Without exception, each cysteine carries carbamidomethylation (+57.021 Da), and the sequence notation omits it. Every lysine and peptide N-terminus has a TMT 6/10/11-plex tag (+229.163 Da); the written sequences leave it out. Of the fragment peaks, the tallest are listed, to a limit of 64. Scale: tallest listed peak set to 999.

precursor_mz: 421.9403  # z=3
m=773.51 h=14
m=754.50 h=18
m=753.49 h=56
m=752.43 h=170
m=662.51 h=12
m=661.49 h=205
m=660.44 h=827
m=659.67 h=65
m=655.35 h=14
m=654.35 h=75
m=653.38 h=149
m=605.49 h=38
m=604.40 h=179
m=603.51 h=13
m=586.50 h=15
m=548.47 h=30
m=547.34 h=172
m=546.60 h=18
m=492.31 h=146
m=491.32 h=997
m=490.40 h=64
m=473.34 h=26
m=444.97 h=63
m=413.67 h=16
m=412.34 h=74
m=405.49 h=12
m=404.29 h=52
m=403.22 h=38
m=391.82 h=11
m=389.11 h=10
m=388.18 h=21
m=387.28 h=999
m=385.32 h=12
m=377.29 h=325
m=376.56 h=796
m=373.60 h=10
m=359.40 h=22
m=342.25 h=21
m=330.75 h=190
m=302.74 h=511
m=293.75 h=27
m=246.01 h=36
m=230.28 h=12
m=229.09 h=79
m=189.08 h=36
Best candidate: GLFIIDK
Est. probability: 70%
Measured neutral mass: 1262.799 Da
Peak annotations: 302.74 y3²⁺, 330.75 b4²⁺, 387.28 b5²⁺, 444.97 b6²⁺, 473.34 y2-H2O, 491.32 y2, 492.31 y2 iso1, 547.34 b3, 548.47 b3 iso1, 604.40 y3, 605.49 y3 iso1, 660.44 b4, 661.49 b4 iso1, 773.51 b5

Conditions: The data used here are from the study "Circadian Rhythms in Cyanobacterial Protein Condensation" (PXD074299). In terms of species, the sample is from Synechococcus elongatus PCC 7942 = FACHB-805. Conditions of this sample: strain: PCC 7942; time: dusk; extract: insoluble pellet fraction. The protein sample was treated with trypsin for digestion. The measurements used Orbitrap Fusion Lumos as the mass spectrometer and CID for fragmentation. Fragment tolerance: 0.5 m/z.